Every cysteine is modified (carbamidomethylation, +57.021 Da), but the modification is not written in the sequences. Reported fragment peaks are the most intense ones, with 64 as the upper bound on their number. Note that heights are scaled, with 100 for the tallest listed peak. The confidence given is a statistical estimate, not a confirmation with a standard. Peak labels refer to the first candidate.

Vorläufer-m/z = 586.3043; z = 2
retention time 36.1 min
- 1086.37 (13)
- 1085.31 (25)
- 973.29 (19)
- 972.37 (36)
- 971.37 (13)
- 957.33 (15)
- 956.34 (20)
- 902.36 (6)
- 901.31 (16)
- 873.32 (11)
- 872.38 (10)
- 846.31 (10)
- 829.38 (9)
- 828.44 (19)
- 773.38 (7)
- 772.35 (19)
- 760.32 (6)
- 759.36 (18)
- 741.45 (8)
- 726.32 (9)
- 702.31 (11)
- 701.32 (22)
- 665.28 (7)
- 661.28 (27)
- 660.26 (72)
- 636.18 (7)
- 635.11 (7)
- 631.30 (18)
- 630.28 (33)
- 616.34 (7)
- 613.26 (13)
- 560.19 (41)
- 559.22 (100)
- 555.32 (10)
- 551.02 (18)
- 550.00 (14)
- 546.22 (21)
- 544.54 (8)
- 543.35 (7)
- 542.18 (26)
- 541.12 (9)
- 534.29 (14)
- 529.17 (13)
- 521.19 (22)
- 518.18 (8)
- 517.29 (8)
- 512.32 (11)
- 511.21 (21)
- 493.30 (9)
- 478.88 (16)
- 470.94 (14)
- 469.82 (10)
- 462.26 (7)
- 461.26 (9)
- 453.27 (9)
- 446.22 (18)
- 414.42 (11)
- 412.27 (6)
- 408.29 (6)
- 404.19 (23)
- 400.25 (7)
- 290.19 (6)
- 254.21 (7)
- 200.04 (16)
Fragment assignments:
b2: 200.04
b3-NH3: 254.21
b4: 400.25
y4: 446.22
b6: 542.18
b6 M+1: 543.35
y11(2+): 551.02
y5: 559.22
y5 M+1: 560.19
b7: 613.26
y6: 630.28
y6 M+1: 631.30
y7: 701.32
y7 M+1: 702.31
b8: 726.32
y8: 772.35
y8 M+1: 773.38
y9: 901.31
y9 M+1: 902.36
y10: 972.37
y10 M+1: 973.29
Call: AQAEAAALEAAR (prob. 99%)
Theoretical neutral mass: 1170.5993 Da
Precursor mass error: -4.5 ppm
Intensity explained: 43%
Protein match: LPS-assembly lipoprotein LptE (lptE, Q88DN0)
Organism: Pseudomonas putida

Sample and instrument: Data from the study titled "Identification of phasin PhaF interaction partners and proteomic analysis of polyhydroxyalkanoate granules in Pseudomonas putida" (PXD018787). Sample source (organism): Pseudomonas putida KT2440. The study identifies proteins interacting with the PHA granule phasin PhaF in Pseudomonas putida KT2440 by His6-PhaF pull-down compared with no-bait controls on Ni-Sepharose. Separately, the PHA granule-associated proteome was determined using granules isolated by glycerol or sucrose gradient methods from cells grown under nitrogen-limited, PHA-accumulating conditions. Experimental condition: strain: KT2440; material: PHA granules; medium: M63 nitrogen-limited minimal medium with 15 mM sodium octanoate; time: 24 hours; extract: glycerol gradient granule isolation. The sample was digested using trypsin. Instrument: LTQ Orbitrap Velos (fragmentation by CID). Fragment m/z values are accurate only to about 0.5.